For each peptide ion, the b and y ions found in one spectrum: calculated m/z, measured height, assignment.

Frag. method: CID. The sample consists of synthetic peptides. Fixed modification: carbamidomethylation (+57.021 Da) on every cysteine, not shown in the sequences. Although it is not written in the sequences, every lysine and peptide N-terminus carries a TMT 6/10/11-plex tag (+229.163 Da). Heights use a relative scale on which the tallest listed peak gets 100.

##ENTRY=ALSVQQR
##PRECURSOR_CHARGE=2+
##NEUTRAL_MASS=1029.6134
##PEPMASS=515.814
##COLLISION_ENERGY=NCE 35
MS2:
175.12/32 "y1",
301.21/52 "b1",
303.18/10 "y2",
309.17/6 "y5++",
414.29/48 "b2",
431.24/19 "y3",
501.32/84 "b3",
530.30/13 "y4",
600.39/94 "b4",
617.34/61 "y5",
728.45/100 "b5",
730.42/74 "y6",
856.51/55 "b6"
END

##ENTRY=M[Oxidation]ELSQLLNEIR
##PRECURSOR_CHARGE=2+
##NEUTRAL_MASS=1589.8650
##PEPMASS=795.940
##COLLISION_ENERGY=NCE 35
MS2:
288.20/100 "y2",
377.21/26 "b1",
417.25/11 "y3",
443.26/15 "y7++",
506.25/44 "b2",
531.29/41 "y4",
543.32/7 "y9++",
619.33/37 "b3",
644.37/41 "y5",
706.36/15 "b4",
757.46/33 "y6",
834.42/30 "b5",
885.52/26 "y7",
947.51/41 "b6",
972.55/70 "y8",
1060.59/37 "b7",
1085.63/85 "y9",
1174.63/22 "b8",
1214.67/67 "y10",
1303.68/93 "b9",
1416.76/30 "b10"
END

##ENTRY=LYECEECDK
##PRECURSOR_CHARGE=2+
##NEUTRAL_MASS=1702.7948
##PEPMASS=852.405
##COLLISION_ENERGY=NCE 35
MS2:
343.25/25 "b1",
376.28/83 "y1",
491.30/7 "y2",
506.32/21 "b2",
635.36/41 "b3",
651.33/26 "y3",
681.28/1 "y8++",
780.38/24 "y4",
795.39/9 "b4",
909.42/12 "y5",
924.43/23 "b5",
1053.48/26 "b6",
1069.45/42 "y6",
1198.49/26 "y7",
1213.51/7 "b7",
1328.53/100 "b8",
1361.56/46 "y8"
END

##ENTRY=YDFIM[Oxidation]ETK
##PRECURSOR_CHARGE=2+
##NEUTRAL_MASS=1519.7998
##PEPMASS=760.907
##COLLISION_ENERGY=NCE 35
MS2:
376.28/14 "y1",
393.23/14 "b1",
477.32/34 "y2",
507.28/6 "y6++",
508.26/100 "b2",
606.37/14 "y3",
655.33/34 "b3",
753.40/7 "y4",
768.41/26 "b4",
866.49/8 "y5",
915.45/7 "b5",
1013.55/45 "y6",
1044.49/18 "b6",
1128.58/13 "y7",
1145.54/5 "b7"
END

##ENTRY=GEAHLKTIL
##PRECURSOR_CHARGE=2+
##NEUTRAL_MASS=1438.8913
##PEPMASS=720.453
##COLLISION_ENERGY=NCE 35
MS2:
287.19/2 "b1",
416.23/15 "b2",
487.27/9 "b3",
512.84/1 "y7++",
547.84/43 "b6++",
577.36/2 "y8++",
598.36/63 "b7++",
624.33/17 "b4",
654.91/100 "b8++",
703.49/20 "y4",
737.41/9 "b5",
816.58/12 "y5",
953.63/10 "y6",
1024.67/13 "y7",
1153.71/3 "y8"
END

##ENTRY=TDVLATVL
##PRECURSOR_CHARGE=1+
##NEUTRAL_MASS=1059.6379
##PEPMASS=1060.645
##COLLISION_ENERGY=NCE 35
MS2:
331.22/2 "b1",
446.24/50 "b2",
545.31/41 "b3",
658.40/69 "b4",
729.43/91 "b5",
830.48/95 "b6",
929.55/100 "b7"
END

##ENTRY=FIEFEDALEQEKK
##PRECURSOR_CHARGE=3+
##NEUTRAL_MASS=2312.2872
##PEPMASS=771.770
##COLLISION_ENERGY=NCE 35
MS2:
367.27/21 "y2++",
376.28/21 "y1",
377.24/21 "b1",
431.79/5 "y3++",
490.32/14 "b2",
495.82/38 "y4++",
560.34/14 "y5++",
616.88/17 "y6++",
619.37/31 "b3",
652.40/100 "y7++",
709.92/24 "y8++",
733.53/21 "y2",
847.97/29 "y10++",
862.58/5 "y3",
895.48/67 "b5",
912.49/36 "y11++",
969.04/69 "y12++",
990.63/12 "y4",
1010.50/71 "b6",
1081.54/19 "b7",
1119.68/7 "y5",
1194.62/10 "b8",
1232.76/2 "y6",
1303.80/2 "y7",
1323.67/14 "b9",
1580.77/10 "b11"
END